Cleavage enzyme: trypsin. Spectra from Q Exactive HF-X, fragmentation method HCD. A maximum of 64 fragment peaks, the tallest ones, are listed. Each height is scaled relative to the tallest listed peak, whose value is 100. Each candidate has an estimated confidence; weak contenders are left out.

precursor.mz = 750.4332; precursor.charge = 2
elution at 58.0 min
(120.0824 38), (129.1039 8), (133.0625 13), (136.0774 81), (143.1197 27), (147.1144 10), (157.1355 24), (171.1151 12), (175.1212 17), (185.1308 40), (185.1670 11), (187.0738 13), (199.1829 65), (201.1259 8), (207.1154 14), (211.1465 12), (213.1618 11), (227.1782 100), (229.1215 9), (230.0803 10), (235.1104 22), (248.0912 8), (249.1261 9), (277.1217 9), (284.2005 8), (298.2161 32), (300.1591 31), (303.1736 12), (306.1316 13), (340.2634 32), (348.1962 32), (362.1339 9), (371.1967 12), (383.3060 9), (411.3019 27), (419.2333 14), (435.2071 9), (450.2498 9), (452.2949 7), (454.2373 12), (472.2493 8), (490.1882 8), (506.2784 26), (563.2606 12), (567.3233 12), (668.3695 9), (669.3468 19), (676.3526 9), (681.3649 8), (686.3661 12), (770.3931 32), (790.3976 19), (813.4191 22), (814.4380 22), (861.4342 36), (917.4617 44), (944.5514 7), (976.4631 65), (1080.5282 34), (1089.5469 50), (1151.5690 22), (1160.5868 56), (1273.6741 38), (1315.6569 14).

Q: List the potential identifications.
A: ILLALDANLQEMR (0.90)

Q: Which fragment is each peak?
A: {"b2": 227.1782, "a2": 199.1829, "y8": 976.4631, "y10": 1160.5868, "y9": 1089.5469, "y11": 1273.6741, "y7": 861.4342, "b3": 340.2634, "int. LLA": 298.2161, "int. ALD": 300.1591, "b4": 411.3019, "y6": 790.3976, "y1": 175.1212, "int. LQE": 371.1967, "y3": 435.2071, "y5": 676.3526, "a4": 383.3060}
Probable co-eluting peptide: LAYAYFTYPFSR (2+, m/z 749.88): b2 185.1308, b3 348.1962, b4 419.2333, y4 506.2784, y5 669.3468, y6 770.3931, y7 917.4617, y8 1080.5282, y9 1151.5690